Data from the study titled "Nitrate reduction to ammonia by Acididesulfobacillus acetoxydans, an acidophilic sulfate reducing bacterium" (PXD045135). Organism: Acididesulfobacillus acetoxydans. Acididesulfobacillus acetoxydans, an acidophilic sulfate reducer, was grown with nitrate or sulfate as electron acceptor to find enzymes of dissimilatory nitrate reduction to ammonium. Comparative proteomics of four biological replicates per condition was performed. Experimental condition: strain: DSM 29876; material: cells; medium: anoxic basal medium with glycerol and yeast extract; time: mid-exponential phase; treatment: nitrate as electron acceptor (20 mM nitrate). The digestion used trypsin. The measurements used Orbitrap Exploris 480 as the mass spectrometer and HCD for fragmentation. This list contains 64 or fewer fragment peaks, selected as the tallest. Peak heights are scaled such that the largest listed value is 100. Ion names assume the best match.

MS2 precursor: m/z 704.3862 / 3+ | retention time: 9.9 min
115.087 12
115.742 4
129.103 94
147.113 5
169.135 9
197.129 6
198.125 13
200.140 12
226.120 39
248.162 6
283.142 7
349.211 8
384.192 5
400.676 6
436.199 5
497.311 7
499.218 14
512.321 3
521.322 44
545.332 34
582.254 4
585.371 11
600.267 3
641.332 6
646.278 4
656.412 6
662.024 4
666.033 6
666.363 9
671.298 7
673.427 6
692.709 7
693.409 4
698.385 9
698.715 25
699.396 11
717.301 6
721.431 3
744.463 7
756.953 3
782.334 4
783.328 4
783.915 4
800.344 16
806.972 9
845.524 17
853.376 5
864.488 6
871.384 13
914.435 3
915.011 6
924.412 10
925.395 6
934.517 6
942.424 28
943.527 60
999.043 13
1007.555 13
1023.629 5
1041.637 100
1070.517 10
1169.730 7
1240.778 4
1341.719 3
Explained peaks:
y1 147.113
y2 248.162
y3 349.211
y5 545.332
y6 673.427
y7 744.463
y10 1041.637
y10(2+) 521.322
y11 1169.730
y11(2+) 585.371
y12 1240.778
y13(2+) 656.412
y16(2+) 806.972
y17(2+) 864.488
y18(2+) 915.011
y19(2+) 943.527
y20(2+) 1007.555
b2 226.120
b3 283.142
b4 384.192
b5 499.218
b6 600.267
b7 671.298
b8 800.344
b9 871.384
b10 942.424
b11 1070.517
b16(2+) 783.915
y1-18 129.103
y10-18 1023.629
y10-18(2+) 512.321
y19-18(2+) 934.517
y20-17(2+) 999.043
b6-18 582.254
b8-18 782.334
b8-17 783.328
b9-18 853.376
b10-18 924.412
b10-17 925.395
a2 198.125
parent-18(3+) 698.385
parent-17(3+) 698.715
internal PV-28 169.135
internal PV 197.129
internal AK 200.140
internal PVTAK 497.311
Ranking: {"PQGTDTAEAAKPVTAKPVTTK": "99%"}
PTMs: none
Formula: C91H155N25O32
Theoretical neutral mass: 2110.1270 Da
Precursor mass error: +4.6 ppm
Matched intensity: 86%
Backbone bonds with an ion: 17 of 20
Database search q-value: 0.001
Residues the ladder does not order: P12-T14, P17-V18